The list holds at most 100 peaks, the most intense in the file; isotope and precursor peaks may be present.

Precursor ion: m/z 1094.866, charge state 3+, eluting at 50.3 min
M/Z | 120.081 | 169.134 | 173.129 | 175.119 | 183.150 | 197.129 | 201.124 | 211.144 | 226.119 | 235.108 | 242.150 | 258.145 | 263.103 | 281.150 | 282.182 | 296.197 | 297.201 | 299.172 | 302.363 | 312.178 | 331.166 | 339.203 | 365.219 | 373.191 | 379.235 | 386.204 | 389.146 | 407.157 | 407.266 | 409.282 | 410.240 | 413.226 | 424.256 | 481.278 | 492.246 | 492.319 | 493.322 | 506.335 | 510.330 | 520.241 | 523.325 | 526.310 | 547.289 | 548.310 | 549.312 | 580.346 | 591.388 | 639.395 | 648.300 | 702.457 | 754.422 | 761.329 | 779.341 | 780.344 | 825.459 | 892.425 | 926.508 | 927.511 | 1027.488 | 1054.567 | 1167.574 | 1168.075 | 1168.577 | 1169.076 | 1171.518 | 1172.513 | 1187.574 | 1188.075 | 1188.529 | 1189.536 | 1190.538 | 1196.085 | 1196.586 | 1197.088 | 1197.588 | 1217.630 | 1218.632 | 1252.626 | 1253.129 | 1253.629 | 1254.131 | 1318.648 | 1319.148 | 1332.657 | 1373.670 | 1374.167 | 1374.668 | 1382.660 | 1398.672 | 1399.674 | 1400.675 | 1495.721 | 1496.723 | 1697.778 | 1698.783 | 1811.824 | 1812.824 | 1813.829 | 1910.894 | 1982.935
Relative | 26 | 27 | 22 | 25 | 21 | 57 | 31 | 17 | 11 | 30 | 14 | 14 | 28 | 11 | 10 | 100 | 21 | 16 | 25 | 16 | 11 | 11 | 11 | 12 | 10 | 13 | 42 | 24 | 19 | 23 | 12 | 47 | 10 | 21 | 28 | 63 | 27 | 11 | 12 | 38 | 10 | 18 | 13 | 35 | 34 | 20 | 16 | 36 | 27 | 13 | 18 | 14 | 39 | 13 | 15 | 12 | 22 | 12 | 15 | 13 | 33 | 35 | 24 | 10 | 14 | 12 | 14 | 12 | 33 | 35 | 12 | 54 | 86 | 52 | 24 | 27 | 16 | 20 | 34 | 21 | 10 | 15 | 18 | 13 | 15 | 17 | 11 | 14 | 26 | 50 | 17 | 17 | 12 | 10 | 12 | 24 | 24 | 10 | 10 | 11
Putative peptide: DFSGLQMIGPALAAVNSDYDYQTADLITHR
Confidence: 99%
Runners-up: none in contention
Modifications: none
Molecular formula: C144H220N38O48S
Monoisotopic mass: 3281.5663 Da
Share of listed intensity explained: 58%
Bonds covered: 22 of 29
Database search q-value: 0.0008
From protein: Lpg1974 family pore-forming outer membrane protein (O6C86_10850, A0AAP3HGA8)
Observed mass: 3281.576 Da
Annotation: 120.08 imm(F) | 175.12 y1 | 226.12 internal GPA | 235.11 a2 | 242.15 internal AAV | 258.15 internal SGL | 263.10 b2 | 282.18 internal PAL | 299.17 internal GLQ | 312.18 y2 | 339.20 internal IGPA | 373.19 internal LQM | 386.20 internal SGLQ | 389.15 b4-H2O | 407.16 b4 | 413.23 y3 | 424.26 internal PALAA | 492.25 a5 | 520.24 b5 | 523.33 internal PALAAV | 526.31 y4 | 639.40 y5 | 648.30 b6 | 754.42 y6 | 761.33 b7-H2O | 779.34 b7 | 780.34 b7+i | 825.46 y7 | 892.43 b8 | 926.51 y8 | 927.51 y8+i | 1054.57 y9 | 1167.57 y21^2 | 1168.08 y21^2+i | 1168.58 y21^2+2i | 1169.08 y21^2+3i | 1187.57 y22-NH3^2 | 1188.08 y22-NH3^2+i | 1196.09 y22^2 | 1196.59 y22^2+i | 1197.09 y22^2+2i | 1197.59 y22^2+3i | 1217.63 y10 | 1218.63 y10+i | 1252.63 y23^2 | 1253.13 y23^2+i | 1253.63 y23^2+2i | 1254.13 y23^2+3i | 1332.66 y11 | 1373.67 y25-NH3^2 | 1374.17 y25-NH3^2+i | 1374.67 y25-NH3^2+2i | 1495.72 y12 | 1496.72 y12+i | 1697.78 y14 | 1698.78 y14+i | 1811.82 y15 | 1812.82 y15+i | 1813.83 y15+2i | 1910.89 y16

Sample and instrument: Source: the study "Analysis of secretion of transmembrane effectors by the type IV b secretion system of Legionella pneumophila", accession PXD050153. Origin (species): Legionella pneumophila. Peptides were produced with trypsin as the protease. Acquired on Q Exactive with HCD.